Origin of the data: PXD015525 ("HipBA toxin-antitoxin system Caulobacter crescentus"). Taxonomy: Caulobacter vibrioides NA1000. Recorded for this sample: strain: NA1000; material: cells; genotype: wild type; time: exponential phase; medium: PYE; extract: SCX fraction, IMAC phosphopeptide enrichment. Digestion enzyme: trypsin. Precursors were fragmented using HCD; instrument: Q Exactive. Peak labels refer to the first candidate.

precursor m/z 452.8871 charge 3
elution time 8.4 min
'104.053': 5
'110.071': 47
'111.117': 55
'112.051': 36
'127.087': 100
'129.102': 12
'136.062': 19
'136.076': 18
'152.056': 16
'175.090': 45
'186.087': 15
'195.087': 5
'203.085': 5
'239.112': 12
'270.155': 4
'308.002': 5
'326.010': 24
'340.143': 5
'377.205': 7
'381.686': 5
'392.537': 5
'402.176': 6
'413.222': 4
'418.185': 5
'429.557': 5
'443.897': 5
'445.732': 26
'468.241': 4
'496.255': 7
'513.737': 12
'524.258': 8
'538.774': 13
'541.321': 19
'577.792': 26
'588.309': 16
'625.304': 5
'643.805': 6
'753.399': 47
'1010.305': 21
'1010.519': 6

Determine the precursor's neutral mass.
Neutral mass = 3 × (m/z − 1.00728) = 1355.639 Da.

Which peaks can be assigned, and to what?
y_4 = 541.321 | y_6 +PD = 753.399 | y_6++ = 377.205 | y_7++ +H = 445.732 | y_8++ +T = 496.255 | y_9++ +Y = 577.792 | b_2 +AM = 203.085 | y_1-H2O = 129.102 | a_2 = 175.090 | int. YTH = 402.176 | imm(M) = 104.053 | imm(H) = 110.071 | imm(Y) = 136.076

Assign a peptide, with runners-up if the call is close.
AMYTHPDHTRK, probability 99%

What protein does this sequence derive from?
Acetyltransferase (CCNA_01147, A0A0H3C785), residues 108 to 118.

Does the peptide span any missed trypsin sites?
1; cleavage was missed after R10.

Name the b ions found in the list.
b2.